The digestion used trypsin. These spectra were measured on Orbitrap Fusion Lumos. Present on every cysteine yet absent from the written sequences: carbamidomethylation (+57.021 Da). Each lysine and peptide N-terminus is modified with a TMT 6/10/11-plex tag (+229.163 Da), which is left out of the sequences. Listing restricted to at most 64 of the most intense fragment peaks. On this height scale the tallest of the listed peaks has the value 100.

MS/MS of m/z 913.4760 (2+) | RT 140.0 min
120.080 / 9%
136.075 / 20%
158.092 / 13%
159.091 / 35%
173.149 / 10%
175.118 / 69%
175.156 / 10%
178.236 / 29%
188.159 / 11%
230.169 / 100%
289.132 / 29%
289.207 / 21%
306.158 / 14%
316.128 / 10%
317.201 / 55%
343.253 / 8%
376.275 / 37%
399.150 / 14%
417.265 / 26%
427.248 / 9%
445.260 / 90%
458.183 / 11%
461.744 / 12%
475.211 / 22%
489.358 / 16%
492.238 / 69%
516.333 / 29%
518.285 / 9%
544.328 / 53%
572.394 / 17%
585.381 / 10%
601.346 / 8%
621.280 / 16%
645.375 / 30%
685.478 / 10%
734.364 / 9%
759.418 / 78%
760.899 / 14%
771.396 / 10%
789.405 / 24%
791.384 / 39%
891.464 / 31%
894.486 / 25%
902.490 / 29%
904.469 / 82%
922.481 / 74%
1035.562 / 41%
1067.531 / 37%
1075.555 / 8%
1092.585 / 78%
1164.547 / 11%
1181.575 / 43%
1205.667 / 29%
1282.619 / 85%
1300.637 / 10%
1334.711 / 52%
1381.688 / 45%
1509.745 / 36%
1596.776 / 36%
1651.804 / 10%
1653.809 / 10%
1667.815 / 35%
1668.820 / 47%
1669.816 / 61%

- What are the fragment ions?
  y1 at 175.118, y2 at 306.158, y3 at 492.238, y4 at 621.280, y5 at 734.364, y6 at 791.384, y7 at 904.469, y8 at 1067.531, y9 at 1181.575, y10 at 1282.619, y11 at 1381.688, y12 at 1509.745, b1 at 317.201, b2 at 445.260, b3 at 544.328, b4 at 645.375, b5 at 759.418, b6 at 922.481, b7 at 1035.562, b8 at 1092.585, b9 at 1205.667, b10 at 1334.711, y1-NH3 at 158.092, y2-NH3 at 289.132, y3-NH3 at 475.211, y9-NH3 at 1164.547, b2-H2O at 427.248, b8-NH3 at 1075.555, a1 at 289.207, a2 at 417.265, a3 at 516.333, a6 at 894.486, internal EW at 316.128, Y immonium at 136.075, W immonium at 159.091, cleaved tag at 230.169

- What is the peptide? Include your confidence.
  1. SQVTNYLGIEWMR (99%)

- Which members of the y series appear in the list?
  y1, y2, y3, y4, y5, y6, y7, y8, y9, y10, y11 and y12.

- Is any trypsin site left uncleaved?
  Count: 0.